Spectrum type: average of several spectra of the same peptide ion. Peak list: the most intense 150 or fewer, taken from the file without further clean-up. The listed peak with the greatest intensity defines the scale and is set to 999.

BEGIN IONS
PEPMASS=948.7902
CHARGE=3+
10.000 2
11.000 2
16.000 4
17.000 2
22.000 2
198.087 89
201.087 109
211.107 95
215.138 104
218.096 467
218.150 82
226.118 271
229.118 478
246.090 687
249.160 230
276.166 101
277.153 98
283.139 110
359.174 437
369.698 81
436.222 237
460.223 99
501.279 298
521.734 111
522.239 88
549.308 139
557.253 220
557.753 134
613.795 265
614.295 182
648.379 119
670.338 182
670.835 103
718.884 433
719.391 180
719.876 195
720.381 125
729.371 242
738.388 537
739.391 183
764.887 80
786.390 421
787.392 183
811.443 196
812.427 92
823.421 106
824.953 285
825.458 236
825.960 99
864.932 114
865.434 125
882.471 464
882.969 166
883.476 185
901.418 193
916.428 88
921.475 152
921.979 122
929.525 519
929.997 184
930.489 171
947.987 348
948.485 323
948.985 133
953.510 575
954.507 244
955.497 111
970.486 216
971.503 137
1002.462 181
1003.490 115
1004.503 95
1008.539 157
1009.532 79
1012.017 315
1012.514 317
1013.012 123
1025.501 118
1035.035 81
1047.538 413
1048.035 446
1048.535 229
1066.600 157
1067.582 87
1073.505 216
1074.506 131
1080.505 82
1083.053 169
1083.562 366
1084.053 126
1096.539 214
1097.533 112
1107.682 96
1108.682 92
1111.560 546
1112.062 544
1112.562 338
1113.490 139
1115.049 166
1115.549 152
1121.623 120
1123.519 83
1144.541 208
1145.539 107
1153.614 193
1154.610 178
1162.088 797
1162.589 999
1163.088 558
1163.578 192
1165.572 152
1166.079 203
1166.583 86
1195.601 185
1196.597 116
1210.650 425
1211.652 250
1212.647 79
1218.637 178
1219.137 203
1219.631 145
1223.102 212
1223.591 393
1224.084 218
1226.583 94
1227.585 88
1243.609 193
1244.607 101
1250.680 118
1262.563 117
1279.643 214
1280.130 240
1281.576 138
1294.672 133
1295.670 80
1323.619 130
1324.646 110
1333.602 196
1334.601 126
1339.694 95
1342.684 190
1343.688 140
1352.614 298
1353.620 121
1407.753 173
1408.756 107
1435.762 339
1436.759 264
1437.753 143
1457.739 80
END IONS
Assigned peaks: 211.107: b2-H2O | 218.150: y2 | 229.118: b2 | 283.139: int. PQG | 436.222: y4 | 549.308: y5 | 648.379: y6 | 811.443: y7 | 882.471: y8 | 883.476: y8 13C | 953.510: y9 | 954.507: y9 13C | 955.497: y9 13C2 | 1066.600: y10 | 1111.560: b10-H2O | 1112.562: b10-H2O 13C | 1153.614: y11 | 1154.610: y11 13C | 1210.650: y12 | 1211.652: y12 13C | 1212.647: y12 13C2 | 1435.762: y14 | 1436.759: y14 13C | 1437.753: y14 13C2
Best hit: EVLDTC(+57.02)QVIAE(+79.97)APQGSIAAYVISMAK (probable, 90%)
PTMs: carbamidomethylation on C6 and phosphorylation on E11
Calculated mass: 2843.3486 Da
Cleavages seen: 12 of 25
Species: Escherichia coli

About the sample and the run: Sample origin: Escherichia coli. The experiment used HCD for fragmentation.